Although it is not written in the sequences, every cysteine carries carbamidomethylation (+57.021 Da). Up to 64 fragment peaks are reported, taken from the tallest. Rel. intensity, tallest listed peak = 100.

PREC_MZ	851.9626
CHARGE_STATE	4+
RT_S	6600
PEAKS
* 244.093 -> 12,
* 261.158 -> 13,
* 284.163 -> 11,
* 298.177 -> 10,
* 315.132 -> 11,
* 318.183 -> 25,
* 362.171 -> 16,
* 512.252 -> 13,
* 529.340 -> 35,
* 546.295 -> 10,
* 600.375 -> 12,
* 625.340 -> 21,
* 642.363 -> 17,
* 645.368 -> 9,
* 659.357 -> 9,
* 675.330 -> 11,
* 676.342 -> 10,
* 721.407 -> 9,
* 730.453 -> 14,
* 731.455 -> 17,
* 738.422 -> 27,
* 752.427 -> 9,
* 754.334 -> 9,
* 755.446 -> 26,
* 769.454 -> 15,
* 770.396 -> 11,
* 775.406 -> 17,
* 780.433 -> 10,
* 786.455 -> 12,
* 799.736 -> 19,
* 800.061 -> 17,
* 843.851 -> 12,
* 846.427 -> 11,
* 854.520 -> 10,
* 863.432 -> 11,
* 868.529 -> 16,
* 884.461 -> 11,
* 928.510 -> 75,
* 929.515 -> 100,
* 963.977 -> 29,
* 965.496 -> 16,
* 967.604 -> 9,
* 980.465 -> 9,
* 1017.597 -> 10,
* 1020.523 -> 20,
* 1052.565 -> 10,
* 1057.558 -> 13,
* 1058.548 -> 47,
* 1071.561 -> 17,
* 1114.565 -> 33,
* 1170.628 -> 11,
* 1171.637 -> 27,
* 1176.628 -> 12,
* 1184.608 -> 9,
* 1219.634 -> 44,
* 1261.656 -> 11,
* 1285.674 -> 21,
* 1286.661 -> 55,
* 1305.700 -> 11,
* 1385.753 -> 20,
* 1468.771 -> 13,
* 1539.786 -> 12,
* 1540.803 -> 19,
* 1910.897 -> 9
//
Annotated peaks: int PSV at 284.16, int PLS at 298.18, b5-NH3 at 512.25, y5 at 529.34, y6 at 600.38, b6-NH3 at 625.34, b6 at 642.36, b7-NH3 at 738.42, b7 at 755.45, y13++ at 770.40, y7 at 786.46, y22+++ at 846.43, y14++ at 863.43, b8 at 868.53, y16++ at 963.98, b9 at 967.60, y17++ at 1020.52, y19++ at 1114.57, y10 at 1176.63, y21++ at 1219.63, y11 at 1305.70, y12 at 1468.77, y13 at 1539.79
Match: INGPFLIIVPLSTLSNWAYEFDKWAPSVVK - very high, 99%
Theoretical neutral mass: 3403.8220 Da | Error: -0.2 ppm | Share of listed intensity explained: 35% | Bonds covered: 15 of 29 | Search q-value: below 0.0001 | Protein: SWI/SNF-related matrix-associated actin-dependent regulator of chromatin subfamily A member 4 (SMARCA4, P51532) | Residues: 802-831 | Protein's organism: Homo sapiens | Observed mass: 3403.821 Da

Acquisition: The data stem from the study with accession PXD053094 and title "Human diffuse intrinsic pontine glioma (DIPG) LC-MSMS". The analysed material came from Homo sapiens. Sample conditions: material: anti-Flag immunoprecipitate from whole-cell lysate; extract: Flag affinity pull-down, SDS-PAGE gel bands. Proteins were digested with trypsin. Peptides were fragmented with HCD and the spectra were recorded on Q Exactive HF.